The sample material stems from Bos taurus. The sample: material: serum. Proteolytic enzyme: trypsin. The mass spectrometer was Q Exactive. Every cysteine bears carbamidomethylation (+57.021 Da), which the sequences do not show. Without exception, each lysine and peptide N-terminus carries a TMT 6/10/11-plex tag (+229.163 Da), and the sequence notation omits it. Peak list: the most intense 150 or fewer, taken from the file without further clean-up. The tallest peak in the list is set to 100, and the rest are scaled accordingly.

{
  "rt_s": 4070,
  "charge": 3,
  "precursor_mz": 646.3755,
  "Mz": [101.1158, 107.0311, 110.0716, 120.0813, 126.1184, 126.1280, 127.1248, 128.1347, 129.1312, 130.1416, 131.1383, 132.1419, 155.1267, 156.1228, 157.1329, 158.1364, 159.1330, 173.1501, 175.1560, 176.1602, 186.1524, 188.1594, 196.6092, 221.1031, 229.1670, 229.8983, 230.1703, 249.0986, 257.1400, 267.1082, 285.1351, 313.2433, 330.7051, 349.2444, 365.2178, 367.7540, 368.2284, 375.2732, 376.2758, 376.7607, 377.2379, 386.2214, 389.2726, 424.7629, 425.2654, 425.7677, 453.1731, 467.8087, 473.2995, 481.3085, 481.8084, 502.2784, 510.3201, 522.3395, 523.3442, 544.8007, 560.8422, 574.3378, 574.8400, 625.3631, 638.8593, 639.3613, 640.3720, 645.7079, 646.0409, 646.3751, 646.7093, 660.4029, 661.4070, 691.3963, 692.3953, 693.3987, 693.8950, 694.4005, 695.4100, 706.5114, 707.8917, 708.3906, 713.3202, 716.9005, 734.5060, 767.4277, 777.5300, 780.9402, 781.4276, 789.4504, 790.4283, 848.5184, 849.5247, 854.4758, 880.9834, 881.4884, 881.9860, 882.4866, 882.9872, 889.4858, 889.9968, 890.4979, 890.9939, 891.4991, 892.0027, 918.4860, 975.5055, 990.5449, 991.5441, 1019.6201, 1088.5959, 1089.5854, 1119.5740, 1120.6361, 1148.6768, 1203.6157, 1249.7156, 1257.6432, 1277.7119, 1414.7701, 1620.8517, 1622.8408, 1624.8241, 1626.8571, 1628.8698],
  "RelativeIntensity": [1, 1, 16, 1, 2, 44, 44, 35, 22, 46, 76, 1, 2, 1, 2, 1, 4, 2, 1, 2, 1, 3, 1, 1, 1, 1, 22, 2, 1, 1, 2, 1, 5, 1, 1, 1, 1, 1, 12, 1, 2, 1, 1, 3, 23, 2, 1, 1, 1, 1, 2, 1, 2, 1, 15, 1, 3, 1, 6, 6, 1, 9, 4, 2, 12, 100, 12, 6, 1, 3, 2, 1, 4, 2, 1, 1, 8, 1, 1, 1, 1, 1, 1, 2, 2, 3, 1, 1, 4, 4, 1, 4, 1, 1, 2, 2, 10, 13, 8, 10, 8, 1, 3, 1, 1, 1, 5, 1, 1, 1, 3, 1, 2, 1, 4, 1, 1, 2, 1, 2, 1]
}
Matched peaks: 376.2758 -> y1+; 523.3442 -> y2+; 660.4029 -> y3+; 330.7051 -> y3++; 789.4504 -> y4+; 918.4860 -> y5+; 975.5055 -> y6+; 1088.5959 -> y7+; 544.8007 -> y7++; 1203.6157 -> y8+; 780.9402 -> y9++; 377.2379 -> b1+; 734.5060 -> b2+; 367.7540 -> b2++; 849.5247 -> b3+; 425.2654 -> b3++; 481.8084 -> b4++; 1019.6201 -> b5+; 510.3201 -> b5++; 1148.6768 -> b6+; 574.8400 -> b6++; 1277.7119 -> b7+; 639.3613 -> b7++; 1414.7701 -> b8+; 707.8917 -> b8++; 781.4276 -> b9++; 386.2214 -> y4-H2O++; 473.2995 -> b4-NH3++; 349.2444 -> a1+; 706.5114 -> a2+; 1249.7156 -> a7+; 646.3751 -> p+++; 249.0986 -> internal-EH-H2O; 257.1400 -> internal-HF-CO; 267.1082 -> internal-EH; 285.1351 -> internal-HF; 453.1731 -> internal-GEEH; 110.0716 -> imm. H; 120.0813 -> imm. F; 230.1703 -> cleaved tag; 126.1184 -> reporter; 126.1280 -> reporter; 127.1248 -> reporter; 128.1347 -> reporter; 129.1312 -> reporter; 130.1416 -> reporter; 131.1383 -> reporter; 132.1419 -> reporter isotope; 425.7677 -> b3++ isotope; 646.7093 -> p+++ isotope; 661.4070 -> y3+ isotope; 708.3906 -> b8++ isotope
Interpretation: FKDLGEEHFK
Probability correct: 99%
Runners-up: n/a
Theoretical neutral mass: 1936.1027 Da
Intensity explained: 78%
Backbone bonds with an ion: 9 of 9
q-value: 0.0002
Species: Bos taurus
Measured neutral mass: 1936.105 Da
Order not shown by the fragments: none